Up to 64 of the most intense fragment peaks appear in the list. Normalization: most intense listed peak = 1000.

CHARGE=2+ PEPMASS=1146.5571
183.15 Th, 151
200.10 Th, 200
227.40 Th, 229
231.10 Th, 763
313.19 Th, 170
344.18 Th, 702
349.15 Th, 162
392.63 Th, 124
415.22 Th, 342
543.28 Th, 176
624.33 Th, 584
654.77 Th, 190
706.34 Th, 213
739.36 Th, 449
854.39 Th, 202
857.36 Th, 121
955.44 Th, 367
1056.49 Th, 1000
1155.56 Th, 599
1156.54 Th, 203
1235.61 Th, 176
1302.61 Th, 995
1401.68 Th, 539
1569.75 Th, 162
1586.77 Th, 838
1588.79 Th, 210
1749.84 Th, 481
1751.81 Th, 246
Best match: TELAQYGQVFVTTDDGSYGIK
Confidence in the match: high, 99%
Alternative assignments: none in contention
Modified residues: none
Formula: C102H154N24O36
Mass error: +1.7 ppm
Source protein: Dihydroorotate dehydrogenase B (NAD(+)), electron transfer subunit (pyrK, Q97R66)
Residues whose order the peaks leave open: T1-E2, G7-Q8, G16-K21
Annotation:
183.15 Th, 151 [none]
200.10 Th, 200 [int AQ]
227.40 Th, 229 [none]
231.10 Th, 763 [b2]
313.19 Th, 170 [int LAQ]
344.18 Th, 702 [b3]
349.15 Th, 162 [none]
392.63 Th, 124 [none]
415.22 Th, 342 [b4]
543.28 Th, 176 [b5]
624.33 Th, 584 [y6]
654.77 Th, 190 [none]
706.34 Th, 213 [b6]
739.36 Th, 449 [y7]
854.39 Th, 202 [y8]
857.36 Th, 121 [none]
955.44 Th, 367 [y9]
1056.49 Th, 1000 [y10]
1155.56 Th, 599 [y11]
1156.54 Th, 203 [none]
1235.61 Th, 176 [none]
1302.61 Th, 995 [y12]
1401.68 Th, 539 [y13]
1569.75 Th, 162 [y15-NH3]
1586.77 Th, 838 [y15]
1588.79 Th, 210 [none]
1749.84 Th, 481 [y16]
1751.81 Th, 246 [none]

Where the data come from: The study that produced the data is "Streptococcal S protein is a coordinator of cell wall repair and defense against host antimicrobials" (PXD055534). Material from Streptococcus pneumoniae D39 was analysed. Experimental condition: strain: D39; material: cell lysate; medium: C+Y medium; time: exponential phase (OD600 0.2); extract: GFP-Trap pull-down. Proteins were proteolysed with trypsin. Note that the instrument was Orbitrap Exploris 480.